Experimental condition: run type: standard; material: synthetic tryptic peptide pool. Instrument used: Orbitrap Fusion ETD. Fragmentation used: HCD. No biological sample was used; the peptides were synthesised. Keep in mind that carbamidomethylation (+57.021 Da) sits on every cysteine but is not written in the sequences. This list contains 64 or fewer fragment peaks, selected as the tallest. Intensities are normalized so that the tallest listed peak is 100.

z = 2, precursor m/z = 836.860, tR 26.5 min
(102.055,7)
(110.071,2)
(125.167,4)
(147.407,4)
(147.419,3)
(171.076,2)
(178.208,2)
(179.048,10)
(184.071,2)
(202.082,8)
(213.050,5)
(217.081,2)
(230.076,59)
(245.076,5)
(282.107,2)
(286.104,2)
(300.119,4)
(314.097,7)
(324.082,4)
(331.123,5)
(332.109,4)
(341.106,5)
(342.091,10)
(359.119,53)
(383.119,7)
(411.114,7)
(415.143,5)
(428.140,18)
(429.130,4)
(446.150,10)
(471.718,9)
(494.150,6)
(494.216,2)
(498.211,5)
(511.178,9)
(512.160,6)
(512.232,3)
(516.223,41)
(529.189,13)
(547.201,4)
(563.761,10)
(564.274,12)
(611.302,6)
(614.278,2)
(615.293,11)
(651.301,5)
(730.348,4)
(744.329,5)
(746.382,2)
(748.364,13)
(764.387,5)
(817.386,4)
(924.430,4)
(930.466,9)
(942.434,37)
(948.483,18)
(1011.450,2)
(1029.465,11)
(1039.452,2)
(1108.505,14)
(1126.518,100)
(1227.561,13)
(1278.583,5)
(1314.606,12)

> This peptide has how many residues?
Residues: 15.

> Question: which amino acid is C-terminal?
C, that is, cysteine.

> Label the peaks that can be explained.
* 179.048 = y1+
* 516.223 = y4+
* 615.293 = y5+
* 744.329 = y6+
* 942.434 = y8+
* 471.718 = y8++
* 1029.465 = y9+
* 1126.518 = y10+
* 563.761 = y10++
* 1227.561 = y11+
* 614.278 = y11++
* 1314.606 = y12+
* 230.076 = b2+
* 359.119 = b3+
* 446.150 = b4+
* 547.201 = b5+
* 498.211 = y4-H2O+
* 924.430 = y8-H2O+
* 1011.450 = y9-H2O+
* 1108.505 = y10-H2O+
* 213.050 = b2-NH3+
* 341.106 = b3-H2O+
* 342.091 = b3-NH3+
* 428.140 = b4-H2O+
* 429.130 = b4-NH3+
* 529.189 = b5-H2O+
* 202.082 = a2+
* 331.123 = a3+
* 217.081 = internal ES
* 245.076 = internal DE
* 314.097 = internal DES-H2O
* 332.109 = internal DES
* 512.232 = internal PSPTE
* 564.274 = internal PTEVH
* 611.302 = internal PSPTEV
* 651.301 = internal PTEVHS
* 102.055 = imm E
* 110.071 = imm H

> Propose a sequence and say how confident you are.
NDESTPSPTEVHSLC
Conf.: near certain

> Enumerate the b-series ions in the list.
b2, b3, b4 and b5.